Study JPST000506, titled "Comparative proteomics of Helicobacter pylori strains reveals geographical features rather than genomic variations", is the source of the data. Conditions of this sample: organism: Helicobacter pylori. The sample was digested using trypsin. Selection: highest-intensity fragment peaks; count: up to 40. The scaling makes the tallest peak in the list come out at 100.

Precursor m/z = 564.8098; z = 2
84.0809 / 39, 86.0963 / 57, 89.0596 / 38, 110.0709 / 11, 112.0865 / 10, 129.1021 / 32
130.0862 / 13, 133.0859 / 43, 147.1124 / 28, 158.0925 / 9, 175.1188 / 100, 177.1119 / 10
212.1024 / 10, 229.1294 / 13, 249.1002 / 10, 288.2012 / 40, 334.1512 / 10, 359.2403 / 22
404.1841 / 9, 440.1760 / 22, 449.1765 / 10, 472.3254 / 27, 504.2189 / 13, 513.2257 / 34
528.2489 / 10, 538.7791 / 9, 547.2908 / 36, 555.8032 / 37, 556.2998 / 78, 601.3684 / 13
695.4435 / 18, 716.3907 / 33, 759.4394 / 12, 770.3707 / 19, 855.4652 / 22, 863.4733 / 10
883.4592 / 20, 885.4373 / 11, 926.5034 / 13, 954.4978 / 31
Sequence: (+57.02)-QARDEILAR
Confidence: favoured
Observed mass: 1127.605 Da
Peak assignments: 175.1188 is y(1)+ | 359.2403 is y(3)+ | 472.3254 is y(4)+ | 601.3684 is y(5)+ | 716.3907 is y(6)+ | 528.2489 is b(4)+ | 770.3707 is b(6)+ | 883.4592 is b(7)+ | 954.4978 is b(8)+ | 855.4652 is y(7)-NH3+ | 926.5034 is y(8)-NH3+ | 158.0925 is a(1)+ | 229.1294 is a(2)+ | 555.8032 is prec-H2O++ | 556.2998 is prec-NH3++ | 86.0963 is imm. L/I | 112.0865 is imm. R-NH3